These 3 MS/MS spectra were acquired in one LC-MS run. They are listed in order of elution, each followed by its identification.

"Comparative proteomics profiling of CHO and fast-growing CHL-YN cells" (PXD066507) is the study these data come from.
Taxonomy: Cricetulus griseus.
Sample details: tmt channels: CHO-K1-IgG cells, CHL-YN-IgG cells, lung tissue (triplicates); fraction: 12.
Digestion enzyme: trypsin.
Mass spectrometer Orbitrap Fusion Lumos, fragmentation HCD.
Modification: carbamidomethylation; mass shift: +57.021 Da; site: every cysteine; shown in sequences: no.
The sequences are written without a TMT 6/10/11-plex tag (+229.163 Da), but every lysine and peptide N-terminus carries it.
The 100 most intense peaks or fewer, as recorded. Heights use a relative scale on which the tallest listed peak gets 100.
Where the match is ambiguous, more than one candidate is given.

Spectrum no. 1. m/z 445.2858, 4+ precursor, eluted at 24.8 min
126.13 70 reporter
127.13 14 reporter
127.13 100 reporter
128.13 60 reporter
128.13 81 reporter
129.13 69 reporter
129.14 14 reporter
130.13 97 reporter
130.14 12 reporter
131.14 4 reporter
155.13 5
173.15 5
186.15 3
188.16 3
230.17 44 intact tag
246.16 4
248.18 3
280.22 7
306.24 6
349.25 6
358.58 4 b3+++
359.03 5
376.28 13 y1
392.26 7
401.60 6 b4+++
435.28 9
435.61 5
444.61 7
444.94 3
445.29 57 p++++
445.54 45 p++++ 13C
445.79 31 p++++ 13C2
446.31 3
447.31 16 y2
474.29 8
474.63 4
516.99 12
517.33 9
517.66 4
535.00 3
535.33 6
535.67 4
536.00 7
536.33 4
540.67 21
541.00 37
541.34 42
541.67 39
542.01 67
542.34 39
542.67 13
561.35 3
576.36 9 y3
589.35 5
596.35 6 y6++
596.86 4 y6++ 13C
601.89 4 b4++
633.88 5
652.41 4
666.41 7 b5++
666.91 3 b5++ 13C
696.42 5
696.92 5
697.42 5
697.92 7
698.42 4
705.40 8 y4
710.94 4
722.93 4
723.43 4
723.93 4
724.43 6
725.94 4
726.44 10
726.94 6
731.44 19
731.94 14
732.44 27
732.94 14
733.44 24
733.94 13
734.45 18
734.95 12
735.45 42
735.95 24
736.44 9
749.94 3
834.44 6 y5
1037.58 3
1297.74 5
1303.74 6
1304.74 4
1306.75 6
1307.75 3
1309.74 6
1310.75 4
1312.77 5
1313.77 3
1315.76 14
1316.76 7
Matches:
1) KKEEEAK [90%]
Molecular formula: C68[13C]16H144N14[15N]4O22 | Precursor error: +1.1 ppm | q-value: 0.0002 | Precursor neutral mass: 1777.114 Da

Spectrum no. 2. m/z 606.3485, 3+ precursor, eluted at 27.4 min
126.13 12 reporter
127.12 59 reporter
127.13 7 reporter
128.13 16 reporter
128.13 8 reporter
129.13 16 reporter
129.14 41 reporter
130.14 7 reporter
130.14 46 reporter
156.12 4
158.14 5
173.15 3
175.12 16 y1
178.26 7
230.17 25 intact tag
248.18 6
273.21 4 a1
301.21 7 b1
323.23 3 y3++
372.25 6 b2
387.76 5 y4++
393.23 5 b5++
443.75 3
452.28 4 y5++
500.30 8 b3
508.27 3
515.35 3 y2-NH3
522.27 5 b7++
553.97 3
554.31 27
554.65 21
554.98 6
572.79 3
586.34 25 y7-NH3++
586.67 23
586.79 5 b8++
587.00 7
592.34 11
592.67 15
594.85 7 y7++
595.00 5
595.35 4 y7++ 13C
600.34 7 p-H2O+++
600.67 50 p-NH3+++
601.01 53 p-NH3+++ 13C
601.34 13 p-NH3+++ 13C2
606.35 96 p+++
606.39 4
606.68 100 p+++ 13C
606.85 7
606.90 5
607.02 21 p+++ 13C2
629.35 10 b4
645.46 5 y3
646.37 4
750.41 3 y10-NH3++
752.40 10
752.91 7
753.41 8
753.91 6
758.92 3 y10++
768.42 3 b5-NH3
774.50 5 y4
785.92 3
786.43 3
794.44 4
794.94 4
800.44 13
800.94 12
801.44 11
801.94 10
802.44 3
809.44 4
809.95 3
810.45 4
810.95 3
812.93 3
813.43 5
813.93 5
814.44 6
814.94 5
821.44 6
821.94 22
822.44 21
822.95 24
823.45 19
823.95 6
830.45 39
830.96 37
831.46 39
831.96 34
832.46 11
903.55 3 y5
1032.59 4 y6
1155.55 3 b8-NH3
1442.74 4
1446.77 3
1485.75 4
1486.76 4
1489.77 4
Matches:
1) AAQEREEELKR [99%]
Molecular formula: C71[13C]8H135N21[15N]2O25 | Precursor error: +1.5 ppm | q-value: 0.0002 | Precursor neutral mass: 1816.024 Da

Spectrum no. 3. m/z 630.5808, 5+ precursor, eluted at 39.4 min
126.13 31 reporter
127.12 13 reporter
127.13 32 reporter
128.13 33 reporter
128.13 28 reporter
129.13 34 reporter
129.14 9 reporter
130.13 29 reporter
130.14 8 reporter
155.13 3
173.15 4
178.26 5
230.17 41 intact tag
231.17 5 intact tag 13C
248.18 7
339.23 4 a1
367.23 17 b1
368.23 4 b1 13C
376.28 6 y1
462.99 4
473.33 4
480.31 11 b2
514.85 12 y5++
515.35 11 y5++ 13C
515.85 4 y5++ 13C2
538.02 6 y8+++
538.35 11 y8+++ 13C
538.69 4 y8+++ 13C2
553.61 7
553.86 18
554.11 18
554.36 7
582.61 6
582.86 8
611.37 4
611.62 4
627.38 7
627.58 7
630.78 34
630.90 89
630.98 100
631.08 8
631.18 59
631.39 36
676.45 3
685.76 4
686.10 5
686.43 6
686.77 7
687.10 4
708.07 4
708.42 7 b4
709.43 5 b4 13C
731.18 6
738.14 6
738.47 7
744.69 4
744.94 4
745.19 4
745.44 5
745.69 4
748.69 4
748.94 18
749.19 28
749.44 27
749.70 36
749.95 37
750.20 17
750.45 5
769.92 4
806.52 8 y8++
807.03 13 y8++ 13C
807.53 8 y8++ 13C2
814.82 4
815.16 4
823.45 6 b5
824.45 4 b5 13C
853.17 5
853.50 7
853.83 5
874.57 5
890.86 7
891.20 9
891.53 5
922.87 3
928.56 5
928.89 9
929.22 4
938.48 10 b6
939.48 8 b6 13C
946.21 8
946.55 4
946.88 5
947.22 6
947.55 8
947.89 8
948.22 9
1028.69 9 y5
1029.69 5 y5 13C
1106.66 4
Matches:
1) HLLDDDGQGKPEKPPTKK [99%]
Molecular formula: C127[13C]20H243N30[15N]5O39 | Precursor error: +1.5 ppm | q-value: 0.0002 | Precursor neutral mass: 3147.868 Da